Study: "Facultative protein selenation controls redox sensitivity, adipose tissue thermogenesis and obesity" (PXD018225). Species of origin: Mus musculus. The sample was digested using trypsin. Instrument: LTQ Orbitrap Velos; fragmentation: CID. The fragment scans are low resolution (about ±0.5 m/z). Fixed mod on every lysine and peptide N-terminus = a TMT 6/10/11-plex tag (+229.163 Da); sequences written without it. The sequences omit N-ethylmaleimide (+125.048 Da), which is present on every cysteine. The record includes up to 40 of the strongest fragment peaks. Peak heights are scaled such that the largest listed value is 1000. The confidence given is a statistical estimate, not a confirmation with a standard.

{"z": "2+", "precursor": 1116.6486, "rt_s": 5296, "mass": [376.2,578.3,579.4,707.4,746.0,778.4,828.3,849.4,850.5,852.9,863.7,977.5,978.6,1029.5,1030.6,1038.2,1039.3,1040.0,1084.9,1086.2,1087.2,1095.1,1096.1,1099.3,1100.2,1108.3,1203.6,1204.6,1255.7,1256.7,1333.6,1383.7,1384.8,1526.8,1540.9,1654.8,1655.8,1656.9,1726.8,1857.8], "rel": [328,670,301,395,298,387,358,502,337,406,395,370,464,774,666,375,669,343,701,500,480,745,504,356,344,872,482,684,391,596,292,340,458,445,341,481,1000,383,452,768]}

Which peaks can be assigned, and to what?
{"376.2": "y1", "578.3": "y3", "579.4": "y3 isotope", "707.4": "y4", "778.4": "y5", "849.4": "y6", "850.5": "y6 isotope", "977.5": "y7", "1029.5": "b8", "1203.6": "y9", "1255.7": "b10", "1383.7": "b11", "1654.8": "b14"}

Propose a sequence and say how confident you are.
RVAGSVTELIQAAEAMK (secure, 99%)

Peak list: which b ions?
b8, b10, b11 and b14.

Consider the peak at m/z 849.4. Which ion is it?
Ion y6 is the peak at m/z 849.4: the last 6 residues (AAEAMK), charge 1+.